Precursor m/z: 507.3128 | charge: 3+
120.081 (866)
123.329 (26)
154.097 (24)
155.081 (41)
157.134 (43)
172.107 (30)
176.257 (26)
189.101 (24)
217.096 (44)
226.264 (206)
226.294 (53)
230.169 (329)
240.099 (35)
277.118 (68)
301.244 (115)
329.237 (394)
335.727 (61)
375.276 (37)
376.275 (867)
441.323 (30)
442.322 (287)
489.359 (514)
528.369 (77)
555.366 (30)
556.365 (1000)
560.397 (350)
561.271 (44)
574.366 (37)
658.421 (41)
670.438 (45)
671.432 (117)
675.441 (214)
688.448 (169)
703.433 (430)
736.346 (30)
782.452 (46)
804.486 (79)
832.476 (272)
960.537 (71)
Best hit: [+229.1629]-VLNFEQAIK[+229.1629]
Estimated probability: 99%
Chemical formula: C65[13C]8H120N14[15N]2O18; Precursor error: -0.6 ppm; Share of listed intensity explained: 86%; Bond coverage: 8 of 8; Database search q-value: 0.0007; Source protein: N-alpha-acetyltransferase 35, NatC auxiliary subunit (NAA35, Q5VZE5); Residues: 83-91; Protein's organism: Homo sapiens; Residues the ladder does not order: none
Assigned peaks: y1 at 376.28; y2 at 489.36; y3 at 560.40; y4 at 688.45; b1 at 329.24; b2 at 442.32; b3 at 556.37; b4 at 703.43; b5 at 832.48; b6 at 960.54; y4-NH3 at 671.43; a1 at 301.24; a3 at 528.37; a4 at 675.44; int. FE at 277.12; F immonium at 120.08; intact tag at 230.17

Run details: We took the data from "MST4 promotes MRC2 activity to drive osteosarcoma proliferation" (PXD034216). Derived from Homo sapiens. The sample was digested using trypsin. The spectra come from Orbitrap Fusion, and fragmentation was by HCD.